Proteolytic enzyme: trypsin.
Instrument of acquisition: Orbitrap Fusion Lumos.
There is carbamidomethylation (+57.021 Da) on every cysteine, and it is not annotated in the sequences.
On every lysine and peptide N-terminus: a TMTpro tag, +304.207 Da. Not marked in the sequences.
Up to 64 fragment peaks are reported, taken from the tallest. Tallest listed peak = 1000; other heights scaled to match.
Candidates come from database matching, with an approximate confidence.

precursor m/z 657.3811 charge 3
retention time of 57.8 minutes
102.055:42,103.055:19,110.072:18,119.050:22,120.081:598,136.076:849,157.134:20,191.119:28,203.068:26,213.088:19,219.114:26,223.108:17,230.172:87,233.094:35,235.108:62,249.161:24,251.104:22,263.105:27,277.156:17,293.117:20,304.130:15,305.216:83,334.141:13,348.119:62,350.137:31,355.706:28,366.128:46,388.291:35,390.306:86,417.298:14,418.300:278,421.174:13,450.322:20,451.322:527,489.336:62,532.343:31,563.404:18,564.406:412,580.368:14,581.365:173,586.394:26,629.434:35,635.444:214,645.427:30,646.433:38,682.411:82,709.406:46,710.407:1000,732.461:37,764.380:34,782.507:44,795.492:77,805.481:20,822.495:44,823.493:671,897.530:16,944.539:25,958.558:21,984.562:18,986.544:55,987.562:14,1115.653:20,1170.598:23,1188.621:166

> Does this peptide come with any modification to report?
No, none.

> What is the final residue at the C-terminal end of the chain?
That is lysine (K).

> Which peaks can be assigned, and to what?
ion	m/z
y1	451.32
y2	564.41
y3	635.44
y4	782.51
b1	418.30
b2	581.37
b3	710.41
b4	823.49
b7	1188.62
b4-H2O	805.48
b7-H2O	1170.60
a1	390.31
a3	682.41
a4	795.49
int FA-CO	191.12
int SD	203.07
int FA	219.11
int YS-CO	223.11
int YS-H2O	233.09
int DF-CO	235.11
int IY-CO	249.16
int YS	251.10
int DF	263.11
int IY	277.16
int YE	293.12
int DFA	334.14
int SDF	350.14
int SDFA	421.17
imm E	102.06
imm F	120.08
imm Y	136.08
cleaved tag	305.22

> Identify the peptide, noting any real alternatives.
1) IYEIYSDFALK (secure, 99%)

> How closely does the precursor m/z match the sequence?
Compared with the calculated m/z (657.3759), the error amounts to +8.0 ppm.

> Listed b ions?
b1, b2, b3, b4 and b7.

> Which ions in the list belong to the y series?
y1, y2, y3 and y4.